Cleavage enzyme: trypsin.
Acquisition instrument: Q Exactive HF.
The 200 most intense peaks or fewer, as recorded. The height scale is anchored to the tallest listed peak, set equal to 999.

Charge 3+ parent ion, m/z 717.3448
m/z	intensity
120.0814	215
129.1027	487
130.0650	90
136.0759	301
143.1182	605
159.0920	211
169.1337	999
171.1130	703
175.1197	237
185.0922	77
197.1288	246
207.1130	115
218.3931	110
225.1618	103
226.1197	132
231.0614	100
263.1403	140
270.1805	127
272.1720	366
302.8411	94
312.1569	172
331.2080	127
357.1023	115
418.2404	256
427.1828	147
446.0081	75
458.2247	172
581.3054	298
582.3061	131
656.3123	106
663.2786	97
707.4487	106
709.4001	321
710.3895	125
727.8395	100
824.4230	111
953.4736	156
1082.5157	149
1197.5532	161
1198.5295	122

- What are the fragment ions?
  - y1, 175.1197
- y3, 331.2080
- y4, 418.2404
- y5, 581.3054
- y6, 709.4001
- y7, 824.4230
- y8, 953.4736
- y9, 1082.5157
- y13 2+, 727.8395
- b2, 171.1130
- b3, 270.1805
- b12, 1197.5532
- a2, 143.1182
- internal VP-CO, 169.1337
- internal VP, 197.1288
- internal DD, 231.0614
- internal PVD, 312.1569
- internal PVDD, 427.1828
- imm Y, 136.0759
- y5 M+1, 582.3061

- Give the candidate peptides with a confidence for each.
  GLVPVDDSGLDEEDKYSGVR
Conf.: firm, 99%
Not ruled out: none

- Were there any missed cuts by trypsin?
  After K15; 1 in total.

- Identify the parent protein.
  LsmAD domain-containing protein (Aud_008587, A0A8E0QXG5, Aspergillus udagawae), residues 317 to 336; the same sequence is also encoded elsewhere (other genes: 3).

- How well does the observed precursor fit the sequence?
  Compared with the calculated m/z (717.3464), the error amounts to -2.3 ppm.